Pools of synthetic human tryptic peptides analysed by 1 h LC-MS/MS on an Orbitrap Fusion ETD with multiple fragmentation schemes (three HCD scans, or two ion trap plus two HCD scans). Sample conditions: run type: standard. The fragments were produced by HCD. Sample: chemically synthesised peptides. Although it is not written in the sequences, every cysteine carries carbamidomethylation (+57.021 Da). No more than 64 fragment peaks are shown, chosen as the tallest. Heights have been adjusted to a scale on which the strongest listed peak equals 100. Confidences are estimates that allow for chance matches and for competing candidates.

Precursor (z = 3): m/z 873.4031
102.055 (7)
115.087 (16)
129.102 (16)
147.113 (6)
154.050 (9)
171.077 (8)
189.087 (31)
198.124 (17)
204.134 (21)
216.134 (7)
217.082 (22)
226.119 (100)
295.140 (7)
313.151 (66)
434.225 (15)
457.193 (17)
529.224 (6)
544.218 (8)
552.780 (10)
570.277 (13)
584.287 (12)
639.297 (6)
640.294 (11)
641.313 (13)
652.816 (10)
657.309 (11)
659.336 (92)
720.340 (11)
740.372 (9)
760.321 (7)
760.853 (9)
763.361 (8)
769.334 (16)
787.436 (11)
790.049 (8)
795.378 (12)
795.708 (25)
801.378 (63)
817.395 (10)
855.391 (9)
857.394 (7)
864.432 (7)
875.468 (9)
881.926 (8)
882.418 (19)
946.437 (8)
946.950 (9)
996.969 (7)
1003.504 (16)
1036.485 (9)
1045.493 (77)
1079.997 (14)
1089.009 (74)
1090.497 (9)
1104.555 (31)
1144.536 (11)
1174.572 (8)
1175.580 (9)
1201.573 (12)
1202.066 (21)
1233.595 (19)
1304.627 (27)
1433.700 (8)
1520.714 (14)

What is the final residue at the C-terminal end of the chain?
That is lysine (K).

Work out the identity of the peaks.
y1 +K (147.113), y2 +G (204.134), y4 +TE (434.225), y6 +PQ (659.336), y7 +K (787.436), y9 +ES (1003.504), y10 +T (1104.555), y10++ (552.780), y11 +E (1233.595), y12 +A (1304.627), y12++ (652.816), y14 +SE (1520.714), y14++ (760.853), y15++ +L (817.395), y16++ +E (881.926), y17++ +E (946.437), y18++ +T (996.969), y19++ +P (1045.493), y20++ +S (1089.009), y22++ +PQ (1201.573), y22+++ (801.378), b2 +SE (217.082), b5 +PQS (529.224), y1-H2O (129.102), y19-H2O++ (1036.485), y20-H2O++ (1079.997), y21-NH3++ (1144.536), a2 (189.087), int. PQ-CO (198.124), int. SK (216.134), int. PQ (226.119), int. PQS-H2O (295.140), int. PQS (313.151), int. PTEE (457.193), int. PTEEL (570.277), int. PQSPTE (640.294), int. PTEELS (657.309), Imm-E (102.055), y22++ M+1 (1202.066)

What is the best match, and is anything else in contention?
SEPQSPTEELSEAETESKPQTEGK
Match confidence: 99%